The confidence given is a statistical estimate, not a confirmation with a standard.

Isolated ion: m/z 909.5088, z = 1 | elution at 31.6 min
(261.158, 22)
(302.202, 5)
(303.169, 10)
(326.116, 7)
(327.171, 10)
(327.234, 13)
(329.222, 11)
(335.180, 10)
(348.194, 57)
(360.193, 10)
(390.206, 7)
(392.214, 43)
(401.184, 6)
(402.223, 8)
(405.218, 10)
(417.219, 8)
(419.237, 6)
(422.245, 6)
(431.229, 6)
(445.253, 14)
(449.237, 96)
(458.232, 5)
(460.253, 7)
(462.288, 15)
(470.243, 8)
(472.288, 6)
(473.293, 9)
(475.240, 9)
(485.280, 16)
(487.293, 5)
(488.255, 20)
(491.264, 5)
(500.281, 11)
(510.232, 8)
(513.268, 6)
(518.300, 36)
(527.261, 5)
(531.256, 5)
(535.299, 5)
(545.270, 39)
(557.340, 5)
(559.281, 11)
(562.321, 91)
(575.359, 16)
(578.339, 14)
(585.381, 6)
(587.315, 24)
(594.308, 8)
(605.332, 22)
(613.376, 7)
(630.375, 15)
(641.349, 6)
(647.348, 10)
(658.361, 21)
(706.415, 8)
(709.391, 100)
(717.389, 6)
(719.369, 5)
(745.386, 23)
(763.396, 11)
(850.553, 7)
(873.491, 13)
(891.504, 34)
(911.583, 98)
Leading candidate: SLFLGSASK
Estimated probability: 99%
Also possible: none close
Elemental formula: C41H68N10O13; Monoisotopic mass: 908.4967 Da; Cleavages seen: 6 of 8; Observed mass: 908.502 Da; Residues the ladder does not order: S1-L2, A7-S8
What each peak is:
| m/z | ion |
|---|---|
| 261.158 | int LF |
| 348.194 | b3 |
| 392.214 | y4 |
| 405.218 | int FLGS |
| 431.229 | y5-H2O |
| 449.237 | y5 |
| 518.300 | b5 |
| 562.321 | y6 |
| 587.315 | b6-H2O |
| 605.332 | b6 |
| 658.361 | b7-H2O |
| 709.391 | y7 |
| 745.386 | b8-H2O |
| 763.396 | b8 |
| 891.504 | prec-H2O |

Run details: The sample comes from Homo sapiens. Sample conditions: material: pancreatic islets; clinical group: non-diabetic donor; treatment: none (untreated); extract: HLA class I-bound peptides (W6/32 immunoprecipitation). The experiment did not involve protease digestion of the sample. Instrument: timsTOF SCP.